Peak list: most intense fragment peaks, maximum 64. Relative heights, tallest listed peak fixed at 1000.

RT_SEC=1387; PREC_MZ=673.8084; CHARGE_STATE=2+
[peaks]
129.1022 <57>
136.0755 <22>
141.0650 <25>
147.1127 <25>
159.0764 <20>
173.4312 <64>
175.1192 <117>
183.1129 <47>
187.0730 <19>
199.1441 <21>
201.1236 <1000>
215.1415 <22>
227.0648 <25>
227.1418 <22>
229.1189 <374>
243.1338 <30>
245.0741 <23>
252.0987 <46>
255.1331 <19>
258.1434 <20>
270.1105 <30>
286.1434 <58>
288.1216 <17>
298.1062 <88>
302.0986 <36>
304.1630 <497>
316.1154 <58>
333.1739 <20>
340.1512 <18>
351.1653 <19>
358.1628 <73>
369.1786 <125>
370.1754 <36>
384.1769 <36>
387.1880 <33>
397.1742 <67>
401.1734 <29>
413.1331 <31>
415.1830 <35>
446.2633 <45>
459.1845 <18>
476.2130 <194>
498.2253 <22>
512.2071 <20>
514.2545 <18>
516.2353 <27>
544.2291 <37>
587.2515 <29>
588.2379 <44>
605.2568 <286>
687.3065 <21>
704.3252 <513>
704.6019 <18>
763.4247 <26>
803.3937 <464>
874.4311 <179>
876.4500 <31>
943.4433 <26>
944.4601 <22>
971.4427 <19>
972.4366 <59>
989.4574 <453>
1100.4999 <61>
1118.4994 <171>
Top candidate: DLEN(+0.98)AVVEGDER
Conf.: 99%
Molecular formula: C54H87N15O25
Theoretical neutral mass: 1345.5998 Da
Matched intensity: 81%
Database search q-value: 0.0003
Protein: Acetate kinase (ackA, Q8RED7)
Residues: 286-297
Organism: Fusobacterium nucleatum
Fragment matches:
| m/z | ion |
|---|---|
| 159.0764 | internal N(+0.98)A-CO |
| 175.1192 | y1 |
| 187.0730 | internal N(+0.98)A |
| 199.1441 | internal VV |
| 201.1236 | a2 |
| 215.1415 | internal LE-CO |
| 229.1189 | b2 |
| 243.1338 | internal LE |
| 286.1434 | internal N(+0.98)AV |
| 298.1062 | internal EN(+0.98)A-H2O |
| 302.0986 | internal EGD |
| 304.1630 | y2 |
| 316.1154 | internal EN(+0.98)A |
| 340.1512 | b3-H2O |
| 358.1628 | b3 |
| 415.1830 | internal EN(+0.98)AV |
| 459.1845 | y4-NH3 |
| 476.2130 | y4 |
| 516.2353 | a5 |
| 544.2291 | b5 |
| 605.2568 | y5 |
| 704.3252 | y6 |
| 803.3937 | y7 |
| 874.4311 | y8 |
| 971.4427 | y9-H2O |
| 972.4366 | y9-NH3 |
| 989.4574 | y9 |
| 1100.4999 | y10-H2O |
| 1118.4994 | y10 |

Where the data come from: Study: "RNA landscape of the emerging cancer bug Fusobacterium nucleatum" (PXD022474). Species: Fusobacterium nucleatum subsp. nucleatum ATCC 23726. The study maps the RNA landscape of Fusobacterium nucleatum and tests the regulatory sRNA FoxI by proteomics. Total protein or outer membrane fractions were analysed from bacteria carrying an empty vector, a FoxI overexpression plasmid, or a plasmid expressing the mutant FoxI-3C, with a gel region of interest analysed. Experimental condition: strain: ATCC 23726. Peptides were produced with trypsin as the protease. How were the spectra acquired? On Orbitrap Fusion, using HCD.